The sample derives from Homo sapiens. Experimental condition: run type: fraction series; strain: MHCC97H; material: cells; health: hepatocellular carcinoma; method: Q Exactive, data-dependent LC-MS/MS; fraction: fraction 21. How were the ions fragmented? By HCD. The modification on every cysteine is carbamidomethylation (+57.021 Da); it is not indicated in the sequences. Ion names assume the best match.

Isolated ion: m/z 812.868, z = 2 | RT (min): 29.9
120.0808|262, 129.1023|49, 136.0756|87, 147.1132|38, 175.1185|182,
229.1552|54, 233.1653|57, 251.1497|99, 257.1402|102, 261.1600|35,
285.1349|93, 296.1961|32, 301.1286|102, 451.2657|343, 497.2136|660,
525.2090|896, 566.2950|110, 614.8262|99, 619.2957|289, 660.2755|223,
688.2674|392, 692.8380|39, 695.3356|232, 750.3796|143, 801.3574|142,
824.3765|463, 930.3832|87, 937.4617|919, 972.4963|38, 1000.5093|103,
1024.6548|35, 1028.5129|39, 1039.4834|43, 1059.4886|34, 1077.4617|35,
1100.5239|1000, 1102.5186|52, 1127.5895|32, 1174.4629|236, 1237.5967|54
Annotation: 175.1185 (y1+ +R), 451.2657 (y3+ +LY), 566.2950 (y4+ +D), 695.3356 (y5+ +E), 824.3765 (y6+ +E), 937.4617 (y7+ +I), 1100.5239 (y8+ +Y), 619.2957 (y9++ +H), 525.2090 (b4+), 688.2674 (b5+ +Y), 801.3574 (b6+ +I), 1174.4629 (b9+ +EED), 497.2136 (a4+), 660.2755 (a5+), 257.1402 (int FH-CO), 285.1349 (int FH), 301.1286 (int HY), 120.0808 (imm. F), 136.0756 (imm. Y)
Plausible peptides: {"[Gln->pyro-Glu]-QEFHYIEEDLYR": "secure, 99%"}
Modified residues: cyclisation to pyroglutamate on the N-terminus; Monoisotopic mass: 1623.7205 Da; Protein match: Golgin subfamily A member 5 (GOLGA5, Q8TBA6); Residues: 540-551; Species: Homo sapiens; Observed mass: 1623.721 Da; Stretches of unproven order: Q1-F3, L10-Y11